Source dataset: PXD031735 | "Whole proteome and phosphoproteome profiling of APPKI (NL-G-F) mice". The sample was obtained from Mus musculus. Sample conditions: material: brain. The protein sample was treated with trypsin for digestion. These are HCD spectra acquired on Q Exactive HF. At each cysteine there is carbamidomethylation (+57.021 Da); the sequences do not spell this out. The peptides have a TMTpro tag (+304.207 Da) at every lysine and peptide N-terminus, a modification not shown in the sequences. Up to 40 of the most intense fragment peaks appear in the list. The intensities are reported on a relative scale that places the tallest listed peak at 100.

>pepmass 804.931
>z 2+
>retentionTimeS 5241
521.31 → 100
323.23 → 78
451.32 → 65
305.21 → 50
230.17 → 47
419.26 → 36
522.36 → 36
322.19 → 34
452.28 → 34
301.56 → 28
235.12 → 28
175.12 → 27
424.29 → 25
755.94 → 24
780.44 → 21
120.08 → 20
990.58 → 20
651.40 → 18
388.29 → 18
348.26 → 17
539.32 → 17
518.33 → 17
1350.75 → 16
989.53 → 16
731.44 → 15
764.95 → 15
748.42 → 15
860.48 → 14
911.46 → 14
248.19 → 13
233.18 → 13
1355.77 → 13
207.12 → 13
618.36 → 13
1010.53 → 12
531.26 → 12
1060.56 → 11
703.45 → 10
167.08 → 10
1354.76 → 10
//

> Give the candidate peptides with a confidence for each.
* FS(+79.97)PIEEAK: confident

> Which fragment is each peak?
521.31 b(2)-H3PO4; 451.32 y(1); 305.21 intact tag; 522.36 y(2); 452.28 b(1); 424.29 a(1); 755.94 prec-H3PO4 2+; 780.44 y(4); 120.08 imm. F; 990.58 y(6); 651.40 y(3); 989.53 b(6)-H3PO4; 731.44 b(4)-H3PO4; 860.48 b(5)-H3PO4; 618.36 b(3)-H3PO4; 1060.56 b(7)-H3PO4